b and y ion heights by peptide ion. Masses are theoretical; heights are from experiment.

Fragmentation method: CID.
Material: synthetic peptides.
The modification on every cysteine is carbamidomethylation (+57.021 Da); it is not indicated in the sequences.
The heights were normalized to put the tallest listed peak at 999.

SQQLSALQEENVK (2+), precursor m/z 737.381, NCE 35
216.0979 50 b2+
246.1812 30 y2+
344.1565 170 b3+
360.2242 150 y3+
457.2405 290 b4+
489.2667 210 y4+
509.2642 40 y9++
544.2725 130 b5+
615.3097 150 b6+
618.3093 430 y5+
629.8355 350 y11++
693.8648 50 y12++
728.3937 659 b7+
746.3679 380 y6+
856.4523 170 b8+
859.4520 559 y7+
930.4891 490 y8+
985.4949 120 b9+
1017.5211 999 y9+
1114.5375 140 b10+
1130.6052 340 y10+
1228.5804 70 b11+
1258.6637 210 y11+
1327.6488 190 b12+

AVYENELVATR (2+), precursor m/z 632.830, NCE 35
276.1666 140 y2+
334.1761 40 b3+
347.2037 679 y3+
446.2722 350 y4+
463.2187 70 b4+
547.7775 999 y9++
559.3562 180 y5+
577.2617 40 b5+
688.3988 90 y6+
706.3043 80 b6+
802.4418 370 y7+
819.3883 160 b7+
918.4567 360 b8+
931.4843 210 y8+
989.4938 180 b9+
1090.5415 110 b10+
1094.5476 320 y9+

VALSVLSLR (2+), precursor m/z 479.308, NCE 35
171.1128 90 b2+
175.1190 20 y1+
284.1969 70 b3+
288.2030 30 y2+
371.2289 150 b4+
375.2350 180 y3+
394.2554 330 y7++
429.7740 20 y8++
470.2973 719 b5+
488.3191 999 y4+
583.3813 70 b6+
587.3875 280 y5+
670.4134 10 b7+
674.4196 320 y6+
787.5036 230 y7+
858.5407 30 y8+

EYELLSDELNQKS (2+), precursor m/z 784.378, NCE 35
234.1448 30 y2+
293.1132 30 b2+
362.2034 40 y3+
422.1558 80 b3+
476.2463 270 y4+
517.2617 290 y9++
535.2399 120 b4+
573.8037 20 y10++
589.3304 100 y5+
638.3250 50 y11++
648.3239 330 b5+
718.3730 130 y6+
719.8566 40 y12++
731.8566 180 b12++
735.3560 90 b6+
833.4000 250 y7+
850.3829 60 b7+
920.4319 999 y8+
979.4255 120 b8+
1033.5160 350 y9+
1092.5095 270 b9+
1146.6001 150 y10+
1206.5525 80 b10+
1275.6427 60 y11+
1334.6111 230 b11+

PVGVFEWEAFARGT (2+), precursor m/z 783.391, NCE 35
254.1499 90 b3+
333.1881 60 y3+
353.2183 180 b4+
404.2252 140 y4+
500.2867 120 b5+
551.2936 250 y5+
607.2855 30 y10++
622.3307 350 y6+
629.3293 210 b6+
656.8196 30 y11++
685.3304 20 y12++
695.3511 999 b12++
723.8619 629 b13++
734.8646 100 y13++
751.3734 569 y7+
815.4086 140 b7+
937.4526 509 y8+
944.4512 200 b8+
1015.4883 140 b9+
1066.4952 370 y9+
1162.5568 100 b10+
1213.5636 789 y10+
1233.5939 80 b11+
1312.6321 50 y11+
1369.6536 410 y12+

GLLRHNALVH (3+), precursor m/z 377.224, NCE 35
156.0768 280 y1+
171.1128 100 b2+
255.1452 90 y2+
277.1583 50 y5++
284.1969 20 b3+
289.1821 210 b5++
345.6877 310 y6++
368.2292 450 y3+
381.7221 100 b7++
423.7383 170 y7++
438.2641 280 b8++
439.2664 170 y4+
440.2980 60 b4+
480.2803 999 y8++
487.7983 180 b9++
536.8223 40 y9++
553.3093 90 y5+
577.3569 110 b5+
690.3682 20 y6+
691.3998 20 b6+

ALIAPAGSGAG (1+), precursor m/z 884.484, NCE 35
348.1514 10 y5+
369.2496 20 b4+
466.3024 10 b5+
516.2413 999 y7+
537.3395 70 b6+
587.2784 440 y8+
594.3610 70 b7+
681.3930 200 b8+
700.3624 80 y9+
738.4145 120 b9+
809.4516 599 b10+

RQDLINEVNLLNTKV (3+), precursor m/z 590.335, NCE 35
246.1812 36 y2+
313.6847 12 b5++
344.2236 36 y6++
347.2289 48 y3+
401.2451 24 y7++
435.2274 168 b7++
450.7793 24 y8++
461.2718 168 y4+
484.7616 289 b8++
513.2780 60 b4+
515.3006 12 y9++
541.7831 181 b9++
572.3220 72 y10++
574.3559 132 y5+
598.3251 433 b10++
626.3621 132 b5+
654.8671 217 b11++
685.4061 36 y12++
687.4399 60 y6+
711.8886 96 b12++
740.4050 36 b6+
762.4125 229 b13++
801.4828 181 y7+
826.4600 999 b14++
869.4476 120 b7+
900.5513 36 y8+
968.5160 36 b8+
1082.5588 12 b9+

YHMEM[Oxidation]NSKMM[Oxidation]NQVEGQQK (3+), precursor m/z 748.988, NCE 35
275.1714 10 y2+
301.1295 300 b2+
411.6491 30 b6++
432.1700 90 b3+
460.2514 120 y4+
519.2126 20 b8++
561.2126 40 b4+
584.7328 10 b9++
589.2940 120 y5+
658.2505 40 b10++
668.8210 20 y11++
688.3624 160 y6+
708.2480 30 b5+
712.3370 50 y12++
715.2720 30 b11++
769.3585 30 y13++
779.3013 70 b12++
816.4210 40 y7+
822.2909 20 b6+
828.8355 80 b13++
842.8762 130 y14++
893.3568 100 b14++
907.3975 220 y15++
909.3229 70 b7+
921.8676 20 b15++
930.4639 70 y8+
972.9177 999 y16++
985.8968 50 b16++
1037.4180 30 b8+
1041.4471 50 y17++
1049.9261 80 b17++
1077.4994 20 y9+
1208.5398 30 y10+